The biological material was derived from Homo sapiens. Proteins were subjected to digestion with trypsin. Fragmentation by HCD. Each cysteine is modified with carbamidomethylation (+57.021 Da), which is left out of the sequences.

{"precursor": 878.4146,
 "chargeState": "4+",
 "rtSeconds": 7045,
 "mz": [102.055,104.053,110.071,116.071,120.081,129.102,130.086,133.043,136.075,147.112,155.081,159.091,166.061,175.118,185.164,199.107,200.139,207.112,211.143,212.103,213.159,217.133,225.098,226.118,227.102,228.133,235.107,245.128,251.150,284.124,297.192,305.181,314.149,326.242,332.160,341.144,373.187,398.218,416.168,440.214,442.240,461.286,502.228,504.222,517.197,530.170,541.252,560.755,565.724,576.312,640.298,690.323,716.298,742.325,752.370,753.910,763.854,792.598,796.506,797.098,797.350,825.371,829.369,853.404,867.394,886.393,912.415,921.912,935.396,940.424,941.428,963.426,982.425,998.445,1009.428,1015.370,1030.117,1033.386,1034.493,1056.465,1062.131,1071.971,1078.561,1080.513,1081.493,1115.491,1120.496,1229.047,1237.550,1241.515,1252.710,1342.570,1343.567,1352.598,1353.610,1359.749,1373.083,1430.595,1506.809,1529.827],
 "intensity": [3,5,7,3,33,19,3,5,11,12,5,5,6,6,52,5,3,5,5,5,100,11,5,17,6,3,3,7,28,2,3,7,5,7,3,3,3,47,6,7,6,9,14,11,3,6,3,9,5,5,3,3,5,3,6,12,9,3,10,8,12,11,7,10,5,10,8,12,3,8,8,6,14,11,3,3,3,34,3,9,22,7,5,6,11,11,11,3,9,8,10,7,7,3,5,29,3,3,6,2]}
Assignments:
147.11	y1 +K
305.18	y3 +GT
442.24	y4 +H
752.37	y6 +FY
867.39	y7 +D
982.43	y8 +D
1081.49	y9 +V
541.25	y9++
1241.52	y10 +C
1342.57	y11 +T
1373.08	y23++
1430.60	y24++ +D
1062.13	y28+++
213.16	b2 +LV
326.24	b3 +I
129.10	y1-H2O
130.09	y1-NH3
116.07	y2-NH3++
1009.43	y17-NH3++
185.16	a2
212.10	int(PGG)
228.13	int(GGI)
440.21	int(PGGID)
104.05	imm M
110.07	imm H
120.08	imm F
133.04	imm C(cam)
136.08	imm Y
1343.57	y11 iso1
What it could be:
  LVIPGGIDTSTHFHQTFMNATCVDDFYHGTK picked at isotope +1 0.90
Elemental formula: C156H229N41O48S2
Theoretical neutral mass: 3508.6180 Da
Bond coverage: 13 of 30
Source protein: Dihydropyrimidinase-related protein 5 (DPYSL5, Q9BPU6)
Position in protein: 57-87
Organism: Homo sapiens
Stretches of unproven order: L1-V2, P4-I7, T9-A20, F26-Y27, G29-T30